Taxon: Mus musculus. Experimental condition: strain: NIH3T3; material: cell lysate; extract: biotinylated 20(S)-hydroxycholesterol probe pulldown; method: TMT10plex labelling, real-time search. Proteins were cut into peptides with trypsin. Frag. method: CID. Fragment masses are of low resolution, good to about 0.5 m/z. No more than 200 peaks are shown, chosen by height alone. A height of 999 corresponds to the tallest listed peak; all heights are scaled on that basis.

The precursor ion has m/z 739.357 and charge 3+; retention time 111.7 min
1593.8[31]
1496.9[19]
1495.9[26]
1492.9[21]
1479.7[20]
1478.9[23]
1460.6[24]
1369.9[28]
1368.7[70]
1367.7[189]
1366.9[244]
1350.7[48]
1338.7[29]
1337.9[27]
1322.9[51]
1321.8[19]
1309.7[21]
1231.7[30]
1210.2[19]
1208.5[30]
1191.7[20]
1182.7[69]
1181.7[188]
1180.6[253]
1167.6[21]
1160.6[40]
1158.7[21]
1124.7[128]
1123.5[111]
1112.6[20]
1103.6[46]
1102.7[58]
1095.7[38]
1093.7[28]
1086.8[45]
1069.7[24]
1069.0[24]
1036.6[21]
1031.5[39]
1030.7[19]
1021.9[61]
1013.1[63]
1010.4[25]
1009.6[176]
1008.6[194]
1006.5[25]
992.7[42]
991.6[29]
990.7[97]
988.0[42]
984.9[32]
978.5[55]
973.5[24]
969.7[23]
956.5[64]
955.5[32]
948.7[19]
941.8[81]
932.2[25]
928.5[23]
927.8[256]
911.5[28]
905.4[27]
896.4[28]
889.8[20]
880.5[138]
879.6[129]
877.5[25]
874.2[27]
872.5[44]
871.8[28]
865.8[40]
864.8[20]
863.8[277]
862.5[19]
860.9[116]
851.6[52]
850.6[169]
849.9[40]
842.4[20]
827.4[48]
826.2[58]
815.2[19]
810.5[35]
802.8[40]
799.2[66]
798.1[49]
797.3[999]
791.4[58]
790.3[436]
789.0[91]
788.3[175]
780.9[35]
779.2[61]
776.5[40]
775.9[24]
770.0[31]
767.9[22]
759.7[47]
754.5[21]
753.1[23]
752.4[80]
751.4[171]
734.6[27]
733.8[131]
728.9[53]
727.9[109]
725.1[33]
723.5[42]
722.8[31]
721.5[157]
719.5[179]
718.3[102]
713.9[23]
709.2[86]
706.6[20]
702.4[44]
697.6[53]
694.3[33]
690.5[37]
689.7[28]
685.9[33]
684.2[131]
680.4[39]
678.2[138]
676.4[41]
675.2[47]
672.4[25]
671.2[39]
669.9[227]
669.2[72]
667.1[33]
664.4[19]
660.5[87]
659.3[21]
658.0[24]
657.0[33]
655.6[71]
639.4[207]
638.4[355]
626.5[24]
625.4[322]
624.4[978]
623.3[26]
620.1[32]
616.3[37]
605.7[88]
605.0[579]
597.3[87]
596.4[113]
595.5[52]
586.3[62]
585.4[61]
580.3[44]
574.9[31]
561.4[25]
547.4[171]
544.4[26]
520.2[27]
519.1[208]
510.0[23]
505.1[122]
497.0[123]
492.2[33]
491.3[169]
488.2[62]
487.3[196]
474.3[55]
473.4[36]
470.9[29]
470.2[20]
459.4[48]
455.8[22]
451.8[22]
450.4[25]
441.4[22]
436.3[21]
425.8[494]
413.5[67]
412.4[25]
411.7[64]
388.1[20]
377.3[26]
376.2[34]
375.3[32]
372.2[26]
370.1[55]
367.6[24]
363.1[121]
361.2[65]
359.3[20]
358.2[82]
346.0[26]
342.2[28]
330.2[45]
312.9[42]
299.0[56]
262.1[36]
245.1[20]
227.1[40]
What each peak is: 363.1 = y3, 491.3 = y4, 638.4 = y5, 751.4 = y6, 879.6 = y7, 1008.6 = y8, 505.1 = y8++, 1123.5 = y9, 1180.6 = y10, 684.2 = y11++, 797.3 = y13++, 358.2 = b1, 487.3 = b2, 624.4 = b3, 721.5 = b4, 850.6 = b5, 425.8 = b5++, 1036.6 = b6, 519.1 = b6++, 1093.7 = b7, 547.4 = b7++, 1208.5 = b8, 605.0 = b8++, 790.3 = b11++, 863.8 = b12++, 927.8 = b13++, 473.4 = y4-H2O, 660.5 = b9-H2O++, 459.4 = a2, 596.4 = a3, 359.3 = b1 M+1, 488.2 = b2 M+1, 492.2 = y4 M+1, 625.4 = b3 M+1, 752.4 = y6 M+1, 851.6 = b5 M+1, 1181.7 = y10 M+1
Best candidate: (+229.16)-QEHPEWGDEQLFQTSR
Confidence in the match: 99%
PTMs: a TMT 6/10/11-plex tag on the N-terminus
Elemental formula: C94[13C]4H143N26[15N]O32
Theoretical neutral mass: 2215.0497 Da
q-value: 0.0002
Organism: Mus musculus
Neutral mass: 2215.049 Da
Residues whose order the peaks leave open: T14-R16